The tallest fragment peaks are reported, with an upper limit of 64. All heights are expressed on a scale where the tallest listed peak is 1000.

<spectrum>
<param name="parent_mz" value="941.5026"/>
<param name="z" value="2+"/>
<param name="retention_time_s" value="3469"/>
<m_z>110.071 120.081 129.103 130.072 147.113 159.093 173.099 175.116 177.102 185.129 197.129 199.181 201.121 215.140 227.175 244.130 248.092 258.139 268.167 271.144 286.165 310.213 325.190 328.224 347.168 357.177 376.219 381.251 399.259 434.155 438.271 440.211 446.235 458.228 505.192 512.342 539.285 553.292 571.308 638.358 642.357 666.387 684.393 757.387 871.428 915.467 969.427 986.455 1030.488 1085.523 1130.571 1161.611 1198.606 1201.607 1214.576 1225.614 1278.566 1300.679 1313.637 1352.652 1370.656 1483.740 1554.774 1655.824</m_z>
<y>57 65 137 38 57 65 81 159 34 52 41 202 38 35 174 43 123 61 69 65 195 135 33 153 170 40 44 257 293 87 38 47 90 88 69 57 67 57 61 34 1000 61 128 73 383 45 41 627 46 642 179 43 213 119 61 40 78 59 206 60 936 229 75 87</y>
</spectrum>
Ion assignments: [(185.129, "internal AI"), (197.129, "internal PV"), (199.181, "a2"), (215.140, "internal IT"), (227.175, "b2"), (310.213, "b3-H2O"), (328.224, "b3"), (347.168, "y3"), (357.177, "internal AIGD"), (381.251, "b4-H2O"), (399.259, "b4"), (446.235, "y4"), (512.342, "b5"), (642.357, "y6"), (666.387, "b7-H2O"), (684.393, "b7"), (757.387, "y7"), (871.428, "y8"), (969.427, "y9-NH3"), (986.455, "y9"), (1085.523, "y10"), (1198.606, "y11"), (1313.637, "y12"), (1352.652, "y13-H2O"), (1370.656, "y13"), (1483.740, "y14"), (1554.774, "y15"), (1655.824, "y16")]
Potential peptides:
#1 LITAIGDIVN[+0.9840]NDPVVGDR (prob. 0.98)
Molecular formula: C81H136N22O29 | Precursor error: +3.3 ppm | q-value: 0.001 | From protein: Alpha-1,4 glucan phosphorylase (PYGM, A0AAD8CRJ0) | Location: 623-640 | Observed mass: 1880.991 Da | Order taken from the database: P13-V14, G16-R18

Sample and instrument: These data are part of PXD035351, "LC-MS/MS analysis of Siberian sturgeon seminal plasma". Organism: Acipenser baerii. The sample: material: seminal plasma; treatment: LH-RH injection. Digestion: trypsin. What were the spectra measured on? Orbitrap Exploris 480.